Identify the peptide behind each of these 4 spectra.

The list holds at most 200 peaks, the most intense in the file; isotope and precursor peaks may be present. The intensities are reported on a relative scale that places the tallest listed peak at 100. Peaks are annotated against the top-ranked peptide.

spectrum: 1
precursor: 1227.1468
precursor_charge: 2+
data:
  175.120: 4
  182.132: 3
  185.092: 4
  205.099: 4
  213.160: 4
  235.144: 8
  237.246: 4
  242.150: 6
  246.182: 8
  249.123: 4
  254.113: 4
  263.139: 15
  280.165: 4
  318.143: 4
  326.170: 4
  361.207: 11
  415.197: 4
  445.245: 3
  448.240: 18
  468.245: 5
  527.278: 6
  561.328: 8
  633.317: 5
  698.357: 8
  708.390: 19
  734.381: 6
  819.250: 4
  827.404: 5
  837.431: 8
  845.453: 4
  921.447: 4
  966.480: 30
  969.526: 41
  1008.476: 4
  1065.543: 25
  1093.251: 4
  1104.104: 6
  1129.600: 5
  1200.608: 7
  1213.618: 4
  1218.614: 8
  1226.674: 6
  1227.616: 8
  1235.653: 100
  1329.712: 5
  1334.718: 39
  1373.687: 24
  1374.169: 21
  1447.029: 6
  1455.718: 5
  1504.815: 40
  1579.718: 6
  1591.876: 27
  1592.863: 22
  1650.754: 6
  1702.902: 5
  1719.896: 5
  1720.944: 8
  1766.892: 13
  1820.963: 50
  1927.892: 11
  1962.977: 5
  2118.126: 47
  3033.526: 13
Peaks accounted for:
mz,ion
246.182,y2
361.207,y3
448.240,y4
561.328,y5
708.390,y6
837.431,y7
966.480,y8
1065.543,y9
1235.653,y11
1334.718,y12
1504.815,y14
1591.876,y15
1719.896,y16
1820.963,y17
2118.126,y20
249.123,b2
633.317,b6
734.381,b7
1218.614,b12
1702.902,y16-NH3
318.143,b3-H2O
415.197,b4-H2O
1200.608,b12-H2O
185.092,int. SP
213.160,int. LV
527.278,int. PSLTQ
Best match: FTSPSLTQSGLVGLVEEFISDVK
Confidence in the match: high
Precursor mass error: +2.2 ppm | Source protein: carbonyl reductase (NADPH) (NEMVEDRAFT_v1g238099, A7RGK5) | Protein positions: 158-180 | Measured neutral mass: 2452.279 Da | Order taken from the database: F1-T2, P4-L6, G10-L11, G13-L14, V22-K23

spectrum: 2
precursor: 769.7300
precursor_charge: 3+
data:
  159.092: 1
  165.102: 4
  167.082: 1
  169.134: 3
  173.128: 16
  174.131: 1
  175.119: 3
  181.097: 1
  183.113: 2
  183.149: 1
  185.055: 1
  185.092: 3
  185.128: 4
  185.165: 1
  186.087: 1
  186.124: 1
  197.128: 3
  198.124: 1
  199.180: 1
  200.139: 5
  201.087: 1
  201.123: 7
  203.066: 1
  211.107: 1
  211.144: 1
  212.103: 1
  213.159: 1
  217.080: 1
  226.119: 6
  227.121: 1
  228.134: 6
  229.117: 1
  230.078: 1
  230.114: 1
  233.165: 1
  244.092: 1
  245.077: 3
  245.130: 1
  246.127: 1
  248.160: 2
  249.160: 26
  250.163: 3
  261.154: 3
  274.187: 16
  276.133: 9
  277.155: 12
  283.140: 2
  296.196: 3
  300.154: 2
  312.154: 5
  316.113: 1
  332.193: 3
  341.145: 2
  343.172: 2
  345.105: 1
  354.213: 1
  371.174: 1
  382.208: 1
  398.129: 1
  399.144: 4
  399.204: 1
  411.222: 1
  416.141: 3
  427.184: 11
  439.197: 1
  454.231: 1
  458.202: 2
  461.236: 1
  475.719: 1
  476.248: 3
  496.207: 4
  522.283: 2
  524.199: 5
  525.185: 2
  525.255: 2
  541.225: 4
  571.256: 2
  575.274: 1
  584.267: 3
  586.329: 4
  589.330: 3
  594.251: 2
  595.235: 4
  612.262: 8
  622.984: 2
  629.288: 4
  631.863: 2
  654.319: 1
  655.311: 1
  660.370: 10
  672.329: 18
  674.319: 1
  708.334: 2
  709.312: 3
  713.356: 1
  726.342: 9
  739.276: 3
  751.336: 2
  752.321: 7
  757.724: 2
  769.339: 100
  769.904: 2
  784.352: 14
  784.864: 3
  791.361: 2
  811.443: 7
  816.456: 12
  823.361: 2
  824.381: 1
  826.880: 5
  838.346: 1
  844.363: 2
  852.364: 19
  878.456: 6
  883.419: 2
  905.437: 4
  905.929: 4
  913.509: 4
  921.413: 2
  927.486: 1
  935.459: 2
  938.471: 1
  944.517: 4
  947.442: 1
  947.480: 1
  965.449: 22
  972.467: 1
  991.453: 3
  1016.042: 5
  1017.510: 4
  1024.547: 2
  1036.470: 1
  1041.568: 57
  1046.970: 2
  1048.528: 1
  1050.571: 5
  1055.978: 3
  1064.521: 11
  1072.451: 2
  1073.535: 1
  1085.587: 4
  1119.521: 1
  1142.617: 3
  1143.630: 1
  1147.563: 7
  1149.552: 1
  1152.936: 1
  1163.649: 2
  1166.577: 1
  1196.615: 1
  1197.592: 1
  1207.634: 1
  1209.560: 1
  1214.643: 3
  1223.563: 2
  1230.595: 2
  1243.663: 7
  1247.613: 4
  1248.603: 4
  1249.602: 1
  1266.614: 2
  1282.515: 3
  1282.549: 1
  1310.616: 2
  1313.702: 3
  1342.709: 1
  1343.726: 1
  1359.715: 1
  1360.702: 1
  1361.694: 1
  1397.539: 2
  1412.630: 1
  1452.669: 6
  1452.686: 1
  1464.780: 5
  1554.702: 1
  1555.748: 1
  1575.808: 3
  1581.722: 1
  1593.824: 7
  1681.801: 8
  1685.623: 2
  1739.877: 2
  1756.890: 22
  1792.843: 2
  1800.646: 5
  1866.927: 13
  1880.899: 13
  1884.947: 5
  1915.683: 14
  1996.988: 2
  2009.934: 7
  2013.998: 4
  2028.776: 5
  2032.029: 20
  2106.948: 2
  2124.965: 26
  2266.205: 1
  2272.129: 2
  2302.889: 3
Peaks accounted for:
mz,ion
175.119,y1
274.187,y2
476.248,y4
589.330,y5
660.370,y6
816.456,y8
944.517,y9
1041.568,y10
1142.617,y11
1243.663,y12
399.144,b3
739.276,b7
852.364,b8
965.449,b9
1064.521,b10
1266.614,b12
1017.510,b20++
230.114,y4-NH3++
927.486,y9-NH3
1024.547,y10-NH3
947.442,b9-H2O
1147.563,b11-H2O
228.134,int. GVA
244.092,int. DGA
283.140,int. PQG
300.154,int. TTP
341.145,int. PDGA
382.208,int. PQGV
454.231,int. PDGAI
1143.630,y11 iso1
Best match: TC(+57.02)HPDGAILVTTPQGVAISDVR
Confidence in the match: high
Precursor mass error: -0.3 ppm | Source protein: Cytosolic Fe-S cluster assembly factor NUBP2 homolog (v1g229988, A7SE07) | Protein positions: 149-170 | Measured neutral mass: 2306.168 Da | Order taken from the database: T1-H3, P4-A7, G15-V16, S19-D20

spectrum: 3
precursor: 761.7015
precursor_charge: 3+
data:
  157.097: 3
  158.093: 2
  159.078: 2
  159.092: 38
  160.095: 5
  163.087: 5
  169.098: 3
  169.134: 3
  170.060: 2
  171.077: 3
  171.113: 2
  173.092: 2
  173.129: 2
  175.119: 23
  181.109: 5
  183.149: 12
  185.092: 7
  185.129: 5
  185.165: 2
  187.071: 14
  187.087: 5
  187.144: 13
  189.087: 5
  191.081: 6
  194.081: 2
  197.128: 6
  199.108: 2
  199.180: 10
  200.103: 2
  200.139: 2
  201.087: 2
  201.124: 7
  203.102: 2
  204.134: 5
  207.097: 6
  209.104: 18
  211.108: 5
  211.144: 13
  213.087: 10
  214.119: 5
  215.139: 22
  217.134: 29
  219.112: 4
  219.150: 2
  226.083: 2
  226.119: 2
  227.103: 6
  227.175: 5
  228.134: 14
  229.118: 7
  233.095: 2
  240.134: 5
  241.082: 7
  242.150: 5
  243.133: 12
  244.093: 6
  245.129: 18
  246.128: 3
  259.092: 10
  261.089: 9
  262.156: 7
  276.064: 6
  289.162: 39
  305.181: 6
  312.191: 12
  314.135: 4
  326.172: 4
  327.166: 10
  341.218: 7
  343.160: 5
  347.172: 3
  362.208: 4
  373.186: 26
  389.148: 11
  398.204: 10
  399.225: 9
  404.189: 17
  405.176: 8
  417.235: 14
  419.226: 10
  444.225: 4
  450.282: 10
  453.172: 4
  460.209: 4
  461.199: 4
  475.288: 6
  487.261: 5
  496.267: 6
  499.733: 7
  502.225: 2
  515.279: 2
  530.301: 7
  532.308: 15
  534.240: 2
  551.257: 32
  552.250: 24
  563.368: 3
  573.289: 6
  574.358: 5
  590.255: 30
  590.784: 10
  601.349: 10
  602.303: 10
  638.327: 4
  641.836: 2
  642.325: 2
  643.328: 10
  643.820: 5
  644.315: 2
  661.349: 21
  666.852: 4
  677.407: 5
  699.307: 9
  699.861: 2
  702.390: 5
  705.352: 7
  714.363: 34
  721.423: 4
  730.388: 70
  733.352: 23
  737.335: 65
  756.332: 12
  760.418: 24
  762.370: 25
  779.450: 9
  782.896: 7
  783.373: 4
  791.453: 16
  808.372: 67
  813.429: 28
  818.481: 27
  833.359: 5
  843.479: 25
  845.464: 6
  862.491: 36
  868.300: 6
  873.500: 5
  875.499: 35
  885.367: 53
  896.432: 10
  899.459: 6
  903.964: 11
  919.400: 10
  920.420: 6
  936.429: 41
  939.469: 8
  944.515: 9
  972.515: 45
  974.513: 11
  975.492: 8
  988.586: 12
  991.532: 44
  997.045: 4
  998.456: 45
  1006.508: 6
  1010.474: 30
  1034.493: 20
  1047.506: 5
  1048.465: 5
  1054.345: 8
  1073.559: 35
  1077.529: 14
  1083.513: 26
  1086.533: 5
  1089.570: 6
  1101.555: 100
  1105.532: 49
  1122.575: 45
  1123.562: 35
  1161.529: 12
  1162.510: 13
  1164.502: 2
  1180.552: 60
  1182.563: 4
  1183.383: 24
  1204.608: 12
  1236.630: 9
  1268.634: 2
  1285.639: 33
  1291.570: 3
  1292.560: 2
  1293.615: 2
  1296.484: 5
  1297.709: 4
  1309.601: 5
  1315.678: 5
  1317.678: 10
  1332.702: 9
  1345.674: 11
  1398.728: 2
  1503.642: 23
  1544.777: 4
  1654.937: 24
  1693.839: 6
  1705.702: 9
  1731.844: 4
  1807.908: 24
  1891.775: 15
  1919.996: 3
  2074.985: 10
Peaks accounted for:
mz,ion
175.119,y1
450.282,y3
563.368,y4
677.407,y5
791.453,y6
862.491,y7
991.532,y8
496.267,y8++
1122.575,y9
1285.639,y10
643.328,y10++
1398.728,y11
699.861,y11++
1731.844,y14
2074.985,y17
209.104,b2
453.172,b4
699.307,b6
756.332,b7
885.367,b8
998.456,b9
499.733,b9++
1161.529,b10
158.093,y1-NH3
217.134,y3-NH3++
845.464,y7-NH3
974.513,y8-NH3
487.261,y8-H2O++
181.109,a2
Best match: HAEDVFGELYMEANNIFKR
Confidence in the match: high
Precursor mass error: +1.6 ppm | Source protein: Wiskott-Aldrich syndrome protein family member (NEMVEDRAFT_v1g129274, A7SRY9) | Protein positions: 47-65 | Measured neutral mass: 2282.083 Da | Order taken from the database: H1-A2, E3-D4, F17-K18

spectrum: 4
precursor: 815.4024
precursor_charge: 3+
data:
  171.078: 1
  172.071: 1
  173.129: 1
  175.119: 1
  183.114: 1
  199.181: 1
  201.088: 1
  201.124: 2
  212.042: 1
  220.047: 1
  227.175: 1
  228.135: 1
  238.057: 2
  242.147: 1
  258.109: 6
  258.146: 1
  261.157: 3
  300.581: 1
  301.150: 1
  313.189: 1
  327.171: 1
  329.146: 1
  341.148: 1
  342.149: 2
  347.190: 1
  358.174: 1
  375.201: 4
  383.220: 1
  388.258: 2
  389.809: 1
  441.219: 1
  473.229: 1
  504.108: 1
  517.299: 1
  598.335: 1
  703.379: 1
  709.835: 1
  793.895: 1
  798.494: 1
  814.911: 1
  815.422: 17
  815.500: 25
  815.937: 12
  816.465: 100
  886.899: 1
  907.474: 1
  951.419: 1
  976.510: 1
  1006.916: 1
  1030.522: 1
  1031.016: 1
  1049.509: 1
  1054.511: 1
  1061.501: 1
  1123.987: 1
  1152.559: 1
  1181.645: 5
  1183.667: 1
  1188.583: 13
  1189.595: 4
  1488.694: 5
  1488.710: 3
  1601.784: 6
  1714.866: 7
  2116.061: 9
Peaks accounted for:
mz,ion
347.190,y3
517.299,y5
976.510,y9
1188.583,y11
1488.694,y14
1601.784,y15
1714.866,y16
907.474,y17++
2116.061,y21
258.109,b3
329.146,b4
1049.509,b22++
258.146,y2-H2O
301.150,a4
173.129,int. TV-CO
183.114,int. TV-H2O
199.181,int. II-CO
201.088,int. AE
201.124,int. TV
227.175,int. II
1189.595,y11 iso1
Best match: AADAGGSTVIIANDPDSDRTAVAEK
Confidence in the match: fairly high
Precursor mass error: +1.1 ppm | Source protein: Phosphoglucomutase-2 (NEMVEDRAFT_v1g163252, A7RVP4) | Protein positions: 305-329 | Measured neutral mass: 2443.185 Da | Order taken from the database: A1-D3, G5-T8, A12-D14, P15-D16, S17-T20, A21-V22, A23-K25

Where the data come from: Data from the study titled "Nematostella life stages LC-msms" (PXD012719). Species of origin: Nematostella vectensis. Proteins were cut into peptides with trypsin. Spectra were acquired on Q Exactive. Fragments with a clear isotope pattern were recalculated as singly charged ions.